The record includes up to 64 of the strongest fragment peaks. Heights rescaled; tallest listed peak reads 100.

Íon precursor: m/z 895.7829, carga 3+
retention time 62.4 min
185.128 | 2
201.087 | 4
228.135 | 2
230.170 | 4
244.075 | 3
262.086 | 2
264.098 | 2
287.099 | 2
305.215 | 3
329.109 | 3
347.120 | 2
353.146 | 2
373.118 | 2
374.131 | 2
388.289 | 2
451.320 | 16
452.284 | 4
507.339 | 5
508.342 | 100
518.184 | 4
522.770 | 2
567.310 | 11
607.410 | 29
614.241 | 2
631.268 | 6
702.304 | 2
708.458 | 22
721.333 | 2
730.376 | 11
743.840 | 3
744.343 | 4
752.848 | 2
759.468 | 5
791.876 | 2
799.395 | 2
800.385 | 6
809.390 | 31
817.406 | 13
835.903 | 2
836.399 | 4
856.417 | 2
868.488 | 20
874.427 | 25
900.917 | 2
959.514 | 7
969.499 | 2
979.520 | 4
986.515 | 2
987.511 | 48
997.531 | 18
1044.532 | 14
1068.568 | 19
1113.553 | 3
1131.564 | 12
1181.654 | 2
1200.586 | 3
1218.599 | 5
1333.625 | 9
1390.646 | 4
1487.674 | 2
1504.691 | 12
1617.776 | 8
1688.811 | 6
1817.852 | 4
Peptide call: [TMTpro]-FDYSGIGSSDGNLAEC[Carbamidomethyl]TVGK[TMTpro] (confident, 99%)
Chemical formula: C103[13C]14H183N25[15N]4O40S
Intensity explained: 82%
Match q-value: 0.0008
Source protein: Palmitoyl-protein thioesterase ABHD10, mitochondrial (Abhd10, Q6PE15)
Peak labels: 451.320: y1, 508.342: y2, 607.410: y3, 708.458: y4, 868.488: y5, 997.531: y6, 1068.568: y7, 1181.654: y8, 452.284: b1, 567.310: b2, 730.376: b3, 817.406: b4, 874.427: b5, 987.511: b6, 1044.532: b7, 1131.564: b8, 1218.599: b9, 1333.625: b10, 1390.646: b11, 1504.691: b12, 1617.776: b13, 1688.811: b14, 1817.852: b15, 979.520: y6-18, 799.395: b4-18, 856.417: b5-18, 969.499: b6-18, 1113.553: b8-18, 1200.586: b9-18, 1487.674: b12-17, 959.514: a6, 185.128: int LA, 201.087: int AE, 228.135: int NL, 244.075: int C[Carbamidomethyl]T-18, 262.086: int C[Carbamidomethyl]T, 287.099: int DGN, 347.120: int GSSD, 374.131: int SDGN, 305.215: intact tag

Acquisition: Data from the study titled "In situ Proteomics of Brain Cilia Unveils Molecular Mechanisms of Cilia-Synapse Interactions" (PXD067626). Biological source: Mus musculus. Experimental condition: extract: streptavidin-enriched biotinylated proteins. Enzyme used for proteolysis: trypsin. Fragmentation = HCD.